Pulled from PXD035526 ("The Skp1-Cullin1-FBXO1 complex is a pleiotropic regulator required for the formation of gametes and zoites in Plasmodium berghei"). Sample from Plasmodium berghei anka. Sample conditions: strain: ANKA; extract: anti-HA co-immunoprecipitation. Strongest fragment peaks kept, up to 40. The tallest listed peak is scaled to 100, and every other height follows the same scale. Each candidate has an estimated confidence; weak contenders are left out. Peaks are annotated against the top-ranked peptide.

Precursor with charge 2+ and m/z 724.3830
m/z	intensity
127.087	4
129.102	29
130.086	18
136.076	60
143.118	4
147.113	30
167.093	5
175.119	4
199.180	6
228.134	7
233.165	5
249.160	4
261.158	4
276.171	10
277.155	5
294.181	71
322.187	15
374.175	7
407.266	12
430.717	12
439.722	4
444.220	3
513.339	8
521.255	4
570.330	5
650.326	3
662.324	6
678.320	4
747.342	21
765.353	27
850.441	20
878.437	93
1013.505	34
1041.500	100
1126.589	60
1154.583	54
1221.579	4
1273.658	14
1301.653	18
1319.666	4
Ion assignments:
mz,ion
129.102,y1-H2O
130.086,y1-NH3
136.076,imm. Y
147.113,y1
199.180,a2
233.165,internal IF-CO
261.158,internal IF
276.171,y2-H2O
277.155,y2-NH3
294.181,y2
374.175,b6-H2O++
407.266,y3
430.717,b7-H2O++
439.722,b7++
521.255,b8++
570.330,y4
747.342,b6-H2O
765.353,b6
850.441,a7
878.437,b7
1013.505,a8
1041.500,b8
1126.589,a9
1154.583,b9
1221.579,y9
1273.658,a10
1301.653,b10
Matches: {"IIQKDS[+79.9663]IYIFK": 0.95, "IIQKDSIY[+79.9663]IFK": 0.05}
Localization is not certain.
Chemical formula: C66H107N14O20P | Calculated monoisotopic mass: 1446.7524 Da | Explained intensity: 91%